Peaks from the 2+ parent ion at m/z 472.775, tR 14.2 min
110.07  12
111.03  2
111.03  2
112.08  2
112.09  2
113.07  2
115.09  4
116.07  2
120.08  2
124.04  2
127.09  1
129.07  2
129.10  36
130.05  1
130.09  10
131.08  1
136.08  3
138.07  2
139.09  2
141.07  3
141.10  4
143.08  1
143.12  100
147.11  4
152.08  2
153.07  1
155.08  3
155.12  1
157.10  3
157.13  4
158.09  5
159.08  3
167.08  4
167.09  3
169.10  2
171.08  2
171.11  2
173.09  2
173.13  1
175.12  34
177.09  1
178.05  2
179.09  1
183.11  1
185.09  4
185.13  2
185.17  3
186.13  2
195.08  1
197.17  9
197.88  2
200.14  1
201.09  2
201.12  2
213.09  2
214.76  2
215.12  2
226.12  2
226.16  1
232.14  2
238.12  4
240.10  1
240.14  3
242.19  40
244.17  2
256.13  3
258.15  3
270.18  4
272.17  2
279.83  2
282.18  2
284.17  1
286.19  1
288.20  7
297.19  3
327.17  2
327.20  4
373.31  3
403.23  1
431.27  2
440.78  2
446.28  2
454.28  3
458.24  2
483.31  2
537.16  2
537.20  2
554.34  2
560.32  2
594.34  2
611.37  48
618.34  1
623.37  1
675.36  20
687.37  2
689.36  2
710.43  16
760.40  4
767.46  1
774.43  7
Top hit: [+57.0215]-LVGM[+15.9949]PAKR
Match confidence: highly likely, 90%
Could also be: none in contention
Cleavages seen: 4 of 7 | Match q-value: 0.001 | Measured neutral mass: 943.535 Da | Residues whose order the peaks leave open: M4-K7
Identified fragments:
imm. R-NH3	112.09
int. VG-CO	129.10
int. PA-CO	141.10
a(1)+	143.12
int. VG	157.10
y(1)-NH3+	158.09
int. PA	169.10
b(1)+	171.11
y(1)+	175.12
int. AK	200.14
a(2)+	242.19
b(2)+	270.18
y(2)-NH3+	286.19
int. PAK	297.19
b(3)+	327.20
p-CH4SO++	440.78
y(4)-NH3+	454.28
y(5)-CH4SO+	554.34
y(6)-CH4SO+	611.37
y(5)+	618.34
y(6)+	675.36
y(7)-CH4SO+	710.43
y(7)+	774.43

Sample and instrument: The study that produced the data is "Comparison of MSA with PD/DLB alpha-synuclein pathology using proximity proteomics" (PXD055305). Sample species: Homo sapiens. Sample details: material: post-mortem brain sections (striatum and midbrain, pooled); extract: streptavidin bead capture of BAR-biotinylated proteins. The protease used was trypsin. Note that the data were acquired on Orbitrap Fusion with HCD fragmentation.